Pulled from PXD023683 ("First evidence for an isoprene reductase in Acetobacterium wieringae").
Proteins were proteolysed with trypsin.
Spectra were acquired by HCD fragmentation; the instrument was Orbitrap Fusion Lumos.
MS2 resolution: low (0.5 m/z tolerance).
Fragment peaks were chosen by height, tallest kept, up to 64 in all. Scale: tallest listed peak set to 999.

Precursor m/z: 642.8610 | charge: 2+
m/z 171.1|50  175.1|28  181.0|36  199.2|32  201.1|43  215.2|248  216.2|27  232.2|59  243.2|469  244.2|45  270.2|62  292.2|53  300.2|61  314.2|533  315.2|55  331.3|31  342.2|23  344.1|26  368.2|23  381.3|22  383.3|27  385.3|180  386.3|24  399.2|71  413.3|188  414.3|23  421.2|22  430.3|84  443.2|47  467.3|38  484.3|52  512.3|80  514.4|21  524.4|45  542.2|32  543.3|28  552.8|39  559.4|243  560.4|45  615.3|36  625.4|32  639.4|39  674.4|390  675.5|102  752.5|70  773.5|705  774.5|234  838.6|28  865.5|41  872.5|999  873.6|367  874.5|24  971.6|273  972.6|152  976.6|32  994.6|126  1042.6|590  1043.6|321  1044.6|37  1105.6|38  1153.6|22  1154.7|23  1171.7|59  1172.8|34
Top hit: LEAVVVDEVVGR (almost certain, 99%)
Share of listed intensity explained: 82%; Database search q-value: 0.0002; Measured neutral mass: 1283.707 Da; Order taken from the database: none
Explained peaks:
m/z 872.5: y8
m/z 773.5: y7
m/z 1042.6: y10
m/z 314.2: b3
m/z 243.2: b2
m/z 674.4: y6
m/z 873.6: y8 isotope
m/z 1043.6: y10 isotope
m/z 971.6: y9
m/z 215.2: a2 or y2-17
m/z 559.4: y5
m/z 774.5: y7 isotope
m/z 413.3: b4
m/z 385.3: a4
m/z 972.6: y9 isotope
m/z 675.5: y6 isotope
m/z 430.3: y4
m/z 512.3: b5
m/z 1171.7: y11
m/z 232.2: y2
m/z 484.3: a5
m/z 560.4: y5 isotope
m/z 1172.8: y11 isotope
m/z 331.3: y3
m/z 175.1: y1
m/z 1154.7: y11-17
m/z 414.3: b4 isotope
m/z 1153.6: y11-18